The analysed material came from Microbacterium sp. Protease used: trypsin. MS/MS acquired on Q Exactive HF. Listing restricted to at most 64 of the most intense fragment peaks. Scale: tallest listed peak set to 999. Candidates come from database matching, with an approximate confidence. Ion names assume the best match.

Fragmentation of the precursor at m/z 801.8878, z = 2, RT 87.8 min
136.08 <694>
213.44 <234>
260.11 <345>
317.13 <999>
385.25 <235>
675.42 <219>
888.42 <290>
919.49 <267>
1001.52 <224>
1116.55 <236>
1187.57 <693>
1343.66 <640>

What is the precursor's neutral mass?
Using (m/z − 1.00728) × 2, the mass is 1601.761 Da.

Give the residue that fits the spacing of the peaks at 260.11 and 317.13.
That is a gap of 57.02, so it matches glycine (G) (residue mass 57.02).

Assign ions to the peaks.
260.11: b_2
317.13: b_3
385.25: y_3
888.42: y_7
1001.52: y_8
1116.55: y_9
1187.57: y_10
1343.66: y_12

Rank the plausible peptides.
1) VC[Carbamidomethyl]GVADLEQDMPLR (confident, 99%)

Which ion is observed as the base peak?
Identity of m/z 317.13: b_3 - the first 3 residues (VCG), charge 1+.

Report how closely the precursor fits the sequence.
A theoretical m/z of 801.8844 puts the error at +4.3 ppm.

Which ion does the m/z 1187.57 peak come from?
m/z 1187.57 is due to y_10, that is, the last 10 residues (ADLEQDMPLR), charge 1+.